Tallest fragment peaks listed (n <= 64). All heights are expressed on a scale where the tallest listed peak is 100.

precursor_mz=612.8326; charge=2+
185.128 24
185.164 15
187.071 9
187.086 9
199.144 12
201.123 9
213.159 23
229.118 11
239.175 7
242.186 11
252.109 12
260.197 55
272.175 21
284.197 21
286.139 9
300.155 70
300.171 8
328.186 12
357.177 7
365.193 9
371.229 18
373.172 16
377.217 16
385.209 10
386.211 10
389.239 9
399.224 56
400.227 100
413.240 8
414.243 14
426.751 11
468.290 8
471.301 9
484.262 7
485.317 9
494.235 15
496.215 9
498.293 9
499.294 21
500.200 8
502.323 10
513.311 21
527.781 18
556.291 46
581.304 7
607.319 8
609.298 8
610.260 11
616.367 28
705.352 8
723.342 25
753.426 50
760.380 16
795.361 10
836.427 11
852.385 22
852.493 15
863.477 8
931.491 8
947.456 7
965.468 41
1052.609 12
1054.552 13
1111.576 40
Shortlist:
1. IGSDVHNIELK 0.99
Modifications: none | Formula: C53H89N15O18 | Theoretical neutral mass: 1223.6510 Da | Mass error: -0.3 ppm | Intensity explained: 43% | Cleavages seen: 9 of 10 | Source protein: Large ribosomal subunit protein uL2 (rplB, Q8KAH5) | Position in protein: 137-147 | Residues the ladder does not order: L10-K11
Fragment matches:
260.20 → y2
753.43 → y6
556.29 → y10(2+)
965.47 → b9
1111.58 → y10
616.37 → y5
723.34 → b7
371.23 → y3-H2O
527.78 → y9(2+)
373.17 → b4
377.22 → y6(2+)
494.24 → HNIE internal
852.49 → y7
1054.55 → y9
426.75 → y7(2+)
242.19 → y2-H2O
836.43 → b8
502.32 → y4
389.24 → y3
365.19 → HNI internal
300.17 → y5-NH3(2+)
609.30 → b6
357.18 → NIE internal
947.46 → b9-H2O
484.26 → y8(2+)
581.30 → a6

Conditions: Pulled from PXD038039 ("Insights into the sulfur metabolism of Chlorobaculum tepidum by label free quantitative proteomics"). The material is from Chlorobaculum tepidum TLS. Sample details: material: whole cell lysate; time: 20 hours post incubation. Proteolysis: trypsin. MS2 fragmentation method: HCD.